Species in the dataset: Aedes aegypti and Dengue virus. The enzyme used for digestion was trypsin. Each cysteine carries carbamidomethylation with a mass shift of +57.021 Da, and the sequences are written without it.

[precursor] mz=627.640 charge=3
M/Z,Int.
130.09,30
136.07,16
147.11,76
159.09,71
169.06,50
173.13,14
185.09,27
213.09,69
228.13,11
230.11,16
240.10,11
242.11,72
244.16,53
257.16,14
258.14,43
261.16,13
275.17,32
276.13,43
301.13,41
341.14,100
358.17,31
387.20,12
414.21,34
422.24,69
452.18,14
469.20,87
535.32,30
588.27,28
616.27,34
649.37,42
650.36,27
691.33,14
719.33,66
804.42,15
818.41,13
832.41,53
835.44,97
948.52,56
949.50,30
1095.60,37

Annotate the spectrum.
ion	m/z
y1 +K	147.11
y2 +Q	275.17
y3 +F	422.24
y4 +I	535.32
y5 +N	649.37
y6 +W	835.44
y7 +L	948.52
y8 +F	1095.60
y1-NH3	130.09
y2-H2O	257.16
y2-NH3	258.14
y6-NH3	818.41
b2-H2O	169.06
internal PD-CO	185.09
internal PD	213.09
internal NI	228.13
internal FL	261.16
internal QF	276.13
internal WN	301.13
internal PDQ	341.14
internal LWN	414.21
internal PDQQ	469.20
internal PDQQF	616.27
imm(W)	159.09

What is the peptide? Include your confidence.
(+42.01)-SGMPDQQFLWNIFQK
Estimated confidence: secure

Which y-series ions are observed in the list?
y1, y2, y3, y4, y5, y6, y7 and y8.